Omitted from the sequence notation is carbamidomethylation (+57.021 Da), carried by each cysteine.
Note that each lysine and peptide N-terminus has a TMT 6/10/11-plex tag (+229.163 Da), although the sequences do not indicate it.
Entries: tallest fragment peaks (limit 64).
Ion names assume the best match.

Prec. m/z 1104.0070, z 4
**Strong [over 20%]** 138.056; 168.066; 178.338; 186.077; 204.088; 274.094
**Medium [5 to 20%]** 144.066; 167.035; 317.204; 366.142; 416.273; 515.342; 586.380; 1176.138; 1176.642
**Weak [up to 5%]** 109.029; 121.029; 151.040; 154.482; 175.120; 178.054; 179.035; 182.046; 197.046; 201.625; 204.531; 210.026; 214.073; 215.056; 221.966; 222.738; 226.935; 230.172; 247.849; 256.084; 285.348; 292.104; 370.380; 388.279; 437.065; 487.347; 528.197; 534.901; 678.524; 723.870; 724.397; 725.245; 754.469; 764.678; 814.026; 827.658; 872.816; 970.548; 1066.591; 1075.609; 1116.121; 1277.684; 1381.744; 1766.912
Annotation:
HexNAc fragment	138.06
HexNAc	204.09
HexNAc-2H2O	168.07
HexNAc-H2O	186.08
b3	515.34
b4	586.38
HexHexNAc	366.14
b2	416.27
Y1²⁺ iso1	1176.64
HexNAc fragment	144.07
b1	317.20
Y1²⁺	1176.14
b8	970.55
a2	388.28
y1	175.12
Y2²⁺	1277.68
intact tag	230.17
a3	487.35
b6	754.47
y6	724.40
Hex2HexNAc	528.20
First choice: SVVAPATDGGLNLTSTFLR plus an N-glycan near 2264 Da; its composition is open, taking the precursor as the M+1 isotope peak
How sure: good
Precursor neutral mass: 4411.999 Da

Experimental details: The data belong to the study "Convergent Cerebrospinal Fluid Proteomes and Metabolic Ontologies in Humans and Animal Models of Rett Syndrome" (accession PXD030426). Species listed for the study: Homo sapiens and Rattus norvegicus. Proteins were subjected to digestion with trypsin. Acquisition: HCD on Orbitrap Fusion Lumos.